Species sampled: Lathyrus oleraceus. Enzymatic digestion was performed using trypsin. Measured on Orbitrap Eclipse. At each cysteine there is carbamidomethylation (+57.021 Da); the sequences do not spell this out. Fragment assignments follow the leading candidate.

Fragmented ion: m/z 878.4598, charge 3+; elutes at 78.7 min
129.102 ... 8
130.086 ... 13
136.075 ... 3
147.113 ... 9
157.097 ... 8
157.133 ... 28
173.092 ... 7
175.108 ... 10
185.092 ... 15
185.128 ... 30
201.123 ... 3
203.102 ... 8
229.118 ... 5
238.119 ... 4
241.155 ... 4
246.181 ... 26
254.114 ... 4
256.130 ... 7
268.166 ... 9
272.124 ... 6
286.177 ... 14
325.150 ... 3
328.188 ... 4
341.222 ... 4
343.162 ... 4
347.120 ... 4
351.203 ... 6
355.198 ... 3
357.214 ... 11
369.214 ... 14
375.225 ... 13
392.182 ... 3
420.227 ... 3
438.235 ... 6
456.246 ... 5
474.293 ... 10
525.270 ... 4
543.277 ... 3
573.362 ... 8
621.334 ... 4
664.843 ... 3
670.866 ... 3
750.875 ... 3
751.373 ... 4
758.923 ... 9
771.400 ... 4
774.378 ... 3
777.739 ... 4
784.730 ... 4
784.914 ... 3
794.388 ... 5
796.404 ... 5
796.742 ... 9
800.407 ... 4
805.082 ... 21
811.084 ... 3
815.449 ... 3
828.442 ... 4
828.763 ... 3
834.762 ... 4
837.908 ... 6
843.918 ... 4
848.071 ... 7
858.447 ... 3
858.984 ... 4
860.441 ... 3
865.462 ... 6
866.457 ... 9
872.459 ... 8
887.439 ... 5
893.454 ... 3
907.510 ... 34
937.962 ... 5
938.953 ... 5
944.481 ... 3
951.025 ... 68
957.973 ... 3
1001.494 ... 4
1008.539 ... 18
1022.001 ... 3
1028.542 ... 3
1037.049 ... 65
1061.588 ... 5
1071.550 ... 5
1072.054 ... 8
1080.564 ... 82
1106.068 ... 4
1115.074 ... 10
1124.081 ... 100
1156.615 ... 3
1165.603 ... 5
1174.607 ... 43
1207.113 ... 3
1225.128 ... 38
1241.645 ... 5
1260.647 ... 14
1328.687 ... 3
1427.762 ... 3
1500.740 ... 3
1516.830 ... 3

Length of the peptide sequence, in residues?
25 residues.

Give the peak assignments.
y1 +K 147.113 | y2 +V 246.181 | y3 +E 375.225 | y4 +V 474.293 | y5 +V 573.362 | y7 +YE 865.462 | y9 +PV 1061.588 | y13 1516.830 | y13^2 758.923 | y15^2 +SL 858.984 | y16^2 +P 907.510 | y17^2 +S 951.025 | y18^2 +D 1008.539 | y19^2 +G 1037.049 | y21^2 +SS 1124.081 | y22^2 +T 1174.607 | y23^2 +T 1225.128 | y24^2 +A 1260.647 | b2 +IA 185.128 | b3 +T 286.177 | y1-18 129.102 | y1-17 130.086 | y3-18 357.214 | y19-17^2 1028.542 | y20-17^2 1072.054 | y21-18^2 1115.074 | y22-18^2 1165.603 | b3-18 268.166 | b4-18 369.214 | b5-18 456.246 | b6-18 543.277 | b19-17^2 957.973 | b20-18^2 1022.001 | b21-18^2 1071.550 | a2 157.133 | parent-18^3 872.459 | int SP-28 157.097 | int AT 173.092 | int TT-28 175.108 | int SP 185.092 | int SL 201.123 | int TT 203.102 | int EV 229.118 | int SPS-18 254.114 | int SPS 272.124 | int EVV 328.188 | int SSGD 347.120 | int PSLG 355.198 | int VYE 392.182 | imm(Y) 136.075

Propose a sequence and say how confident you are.
IATTSSGDSPSLGIREPVYEVVEVK
Reliability: almost certain
Runners-up: none

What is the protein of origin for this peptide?
Magnesium transporter (KIW84_057140, A0A9D4X523, Pisum sativum), residues 106 to 130.

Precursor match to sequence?
By calculation the m/z is 878.4605, which means an error of -0.8 ppm.